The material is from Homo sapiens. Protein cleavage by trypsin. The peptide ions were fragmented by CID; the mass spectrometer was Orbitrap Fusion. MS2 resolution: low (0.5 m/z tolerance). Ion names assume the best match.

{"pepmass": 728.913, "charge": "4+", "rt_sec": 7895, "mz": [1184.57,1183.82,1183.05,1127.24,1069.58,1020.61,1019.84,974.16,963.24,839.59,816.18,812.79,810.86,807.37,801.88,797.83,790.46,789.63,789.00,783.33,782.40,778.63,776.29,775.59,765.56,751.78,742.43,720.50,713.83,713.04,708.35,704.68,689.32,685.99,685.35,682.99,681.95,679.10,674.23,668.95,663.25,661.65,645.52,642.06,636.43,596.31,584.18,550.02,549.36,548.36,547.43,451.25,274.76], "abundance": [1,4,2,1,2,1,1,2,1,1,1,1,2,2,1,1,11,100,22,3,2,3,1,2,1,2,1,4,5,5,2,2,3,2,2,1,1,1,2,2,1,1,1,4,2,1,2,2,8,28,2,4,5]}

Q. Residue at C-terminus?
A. Lysine, i.e. K.

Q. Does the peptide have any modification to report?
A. Yes, this peptide carries a TMTpro tag on the N-terminus, a TMTpro tag on K7 and a TMTpro tag on K19.

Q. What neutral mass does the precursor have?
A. Computed: 2911.623 Da. Method: (m/z − 1.00728) × 4.

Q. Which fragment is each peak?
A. 451.25 -> y1, 548.36 -> y2, 274.76 -> y2++, 775.59 -> y4, 685.35 -> b7++, 713.83 -> b8++, 778.63 -> b9++, 642.06 -> y9-H2O++, 549.36 -> y2 isotope

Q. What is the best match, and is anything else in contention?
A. {"[+304.2071]-ISMPGFK[+304.2071]GEGPDVDVNLPK[+304.2071]": "99%"}